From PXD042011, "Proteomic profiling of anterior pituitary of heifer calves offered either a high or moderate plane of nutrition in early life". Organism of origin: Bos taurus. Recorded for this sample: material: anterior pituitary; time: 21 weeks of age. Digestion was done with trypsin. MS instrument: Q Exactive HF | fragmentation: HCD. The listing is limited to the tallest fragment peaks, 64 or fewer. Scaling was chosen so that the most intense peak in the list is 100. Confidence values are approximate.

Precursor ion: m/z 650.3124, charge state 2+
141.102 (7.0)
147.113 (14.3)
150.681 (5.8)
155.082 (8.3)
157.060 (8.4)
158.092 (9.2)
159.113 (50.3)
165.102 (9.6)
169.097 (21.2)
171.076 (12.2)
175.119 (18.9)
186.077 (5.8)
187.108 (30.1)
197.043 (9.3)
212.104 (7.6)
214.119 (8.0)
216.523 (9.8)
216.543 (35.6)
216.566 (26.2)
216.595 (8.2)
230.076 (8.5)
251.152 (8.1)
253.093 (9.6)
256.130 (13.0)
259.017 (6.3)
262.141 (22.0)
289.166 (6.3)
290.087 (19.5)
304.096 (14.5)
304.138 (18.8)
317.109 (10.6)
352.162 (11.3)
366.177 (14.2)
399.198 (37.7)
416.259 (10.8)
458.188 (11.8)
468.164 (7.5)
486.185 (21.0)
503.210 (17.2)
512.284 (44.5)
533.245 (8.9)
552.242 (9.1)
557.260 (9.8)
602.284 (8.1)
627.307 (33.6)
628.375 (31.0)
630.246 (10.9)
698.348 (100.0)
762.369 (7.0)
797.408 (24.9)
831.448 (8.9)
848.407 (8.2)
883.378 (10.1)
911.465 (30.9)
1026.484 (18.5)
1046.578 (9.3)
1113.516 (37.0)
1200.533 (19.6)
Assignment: VSSDNVADLHDK
Confidence: very high
Not ruled out: none
Theoretical neutral mass: 1298.6103 Da | Error: -0.0 ppm | Share of listed intensity explained: 61% | Bonds covered: 11 of 11 | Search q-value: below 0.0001 | Protein: Proteasome subunit beta type-5 (PSMB5, Q32KL2) | Taxon: Bos taurus | Precursor neutral mass: 1298.610 Da | Order not fixed by the main ion series: none
Annotation: 698.348 (y6), 159.113 (a2), 512.284 (y4), 399.198 (y3), 1113.516 (y10), 627.307 (y5), 911.465 (y8), 187.108 (b2), 797.408 (y7), 262.141 (y2), 169.097 (b2-H2O), 486.185 (b5-NH3), 1200.533 (y11), 1026.484 (y9), 503.210 (b5), 147.113 (y1), 366.177 (int DLH), 256.130 (b3-H2O), 317.109 (int SDN), 557.260 (y10(2+)), 253.093 (int HD), 230.076 (int DN), 251.152 (int LH), 602.284 (b6), 214.119 (int NV)